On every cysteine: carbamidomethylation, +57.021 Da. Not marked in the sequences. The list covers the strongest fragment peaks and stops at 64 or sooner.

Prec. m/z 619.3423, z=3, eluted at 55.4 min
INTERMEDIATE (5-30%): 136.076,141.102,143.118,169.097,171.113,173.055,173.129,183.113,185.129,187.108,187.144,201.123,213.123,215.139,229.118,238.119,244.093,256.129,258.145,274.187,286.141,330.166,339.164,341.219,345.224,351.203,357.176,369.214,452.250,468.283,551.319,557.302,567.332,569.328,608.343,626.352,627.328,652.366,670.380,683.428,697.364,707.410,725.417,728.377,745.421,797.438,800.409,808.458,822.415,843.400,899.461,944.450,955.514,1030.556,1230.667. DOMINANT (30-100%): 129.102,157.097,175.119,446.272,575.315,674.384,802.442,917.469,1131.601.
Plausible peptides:
1. GVTPASIVTLDGAVETAVR (99%)
Modifications: none
Chemical formula: C80H138N22O28
Monoisotopic mass: 1855.0051 Da
Precursor mass error: -0.0 ppm
Intensity explained: 81%
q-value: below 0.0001
Measured neutral mass: 1855.005 Da
Labelled peaks: 129.102 = a2 | 141.102 = internal PA-CO | 143.118 = internal AV-CO | 157.097 = b2 | 169.097 = internal PA | 171.113 = internal AV | 173.055 = internal DG | 173.129 = internal VT-CO | 175.119 = y1 | 183.113 = internal VT-H2O | 187.144 = internal TL-CO | 201.123 = internal VT | 215.139 = internal TL | 229.118 = internal LD | 238.119 = internal PAS-H2O | 244.093 = internal DGA | 256.129 = internal PAS | 258.145 = b3 | 274.187 = y2 | 286.141 = internal LDG | 330.166 = internal TLD | 345.224 = y3 | 357.176 = internal TPAS | 369.214 = internal VTPA | 446.272 = y4 | 468.283 = internal PASIV | 557.302 = y5-H2O | 569.328 = internal PASIVT | 575.315 = y5 | 608.343 = b7-H2O | 626.352 = b7 | 674.384 = y6 | 707.410 = b8-H2O | 725.417 = b8 | 745.421 = y7 | 802.442 = y8 | 808.458 = b9-H2O | 899.461 = y9-H2O | 917.469 = y9 | 1030.556 = y10 | 1131.601 = y11 | 1230.667 = y12

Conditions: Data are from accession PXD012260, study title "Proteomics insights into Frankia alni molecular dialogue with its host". Sample source (organism): Frankia alni ACN14a. Protease: trypsin. The data come from Q Exactive.